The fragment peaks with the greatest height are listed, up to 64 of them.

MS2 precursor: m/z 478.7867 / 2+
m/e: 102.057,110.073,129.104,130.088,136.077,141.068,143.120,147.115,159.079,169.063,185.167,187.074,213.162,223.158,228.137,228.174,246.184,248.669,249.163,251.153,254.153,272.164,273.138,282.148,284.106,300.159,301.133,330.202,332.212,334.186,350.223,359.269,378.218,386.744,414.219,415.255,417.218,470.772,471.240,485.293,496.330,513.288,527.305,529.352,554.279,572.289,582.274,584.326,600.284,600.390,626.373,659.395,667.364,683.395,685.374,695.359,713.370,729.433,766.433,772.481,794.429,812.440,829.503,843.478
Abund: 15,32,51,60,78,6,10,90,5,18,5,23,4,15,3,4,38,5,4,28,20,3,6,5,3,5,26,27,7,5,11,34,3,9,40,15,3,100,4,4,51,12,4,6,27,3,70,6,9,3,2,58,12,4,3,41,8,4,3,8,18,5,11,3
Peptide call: INEAGVVVR - 90%
Modified residues: none; Elemental formula: C41H73N13O13; Intensity explained: 3%; Cleavages seen: 4 of 8; Precursor neutral mass: 955.559 Da
Assignments:
| m/z | ion |
|---|---|
| 102.057 | imm E |
| 529.352 | y5 |
| 729.433 | y7 |
| 600.390 | y6 |
| 228.137 | b2 |
| 843.478 | y8 |
Another precursor seems to contribute: EGIYHIVK (2+, m/z 479.78): y1 147.115, b2 187.074, y2 246.184, b3 300.159, y3 359.269, y4 496.330, b5 600.284, y5 659.395, b6 713.370, y6 772.481, b7 812.440, y7 829.503

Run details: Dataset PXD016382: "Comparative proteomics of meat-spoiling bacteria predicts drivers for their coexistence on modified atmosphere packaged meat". Conditions of this sample: material: bacterial cells; medium: meat simulation medium; time: exponential growth phase. Cleavage enzyme: trypsin. Which instrument and fragmentation? Q Exactive HF-X and HCD.